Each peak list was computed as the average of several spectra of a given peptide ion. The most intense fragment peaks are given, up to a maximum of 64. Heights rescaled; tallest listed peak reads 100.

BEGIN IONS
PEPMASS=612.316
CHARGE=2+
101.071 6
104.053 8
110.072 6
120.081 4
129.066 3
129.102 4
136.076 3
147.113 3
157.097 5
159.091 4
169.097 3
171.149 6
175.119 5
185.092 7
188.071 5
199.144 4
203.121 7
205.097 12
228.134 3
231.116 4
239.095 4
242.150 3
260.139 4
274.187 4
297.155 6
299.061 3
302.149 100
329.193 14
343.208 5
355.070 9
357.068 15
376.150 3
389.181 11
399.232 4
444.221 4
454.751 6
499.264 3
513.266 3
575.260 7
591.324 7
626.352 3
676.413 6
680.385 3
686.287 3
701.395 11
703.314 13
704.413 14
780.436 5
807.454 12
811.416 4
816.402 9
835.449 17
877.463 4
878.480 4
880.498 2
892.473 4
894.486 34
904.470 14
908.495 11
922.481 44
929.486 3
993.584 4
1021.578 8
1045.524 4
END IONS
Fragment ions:
y1: 205.097
y2: 302.149
y3: 389.181
b5: 591.324
b6: 704.413
b7: 835.449
b8: 922.481
a6: 676.413
a7: 807.454
a8: 894.486
SP-CO internal: 157.097
SP internal: 185.092
immonium M: 104.053
immonium Y: 136.076
immonium W: 159.091
Best candidate: RYLGTIMSPW (almost certain)
PTMs: none
Calculated monoisotopic mass: 1222.6169 Da
Share of listed intensity explained: 52%
Order not shown by the fragments: R1-T5

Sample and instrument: The material is from Escherichia coli. The fragmentation method was HCD.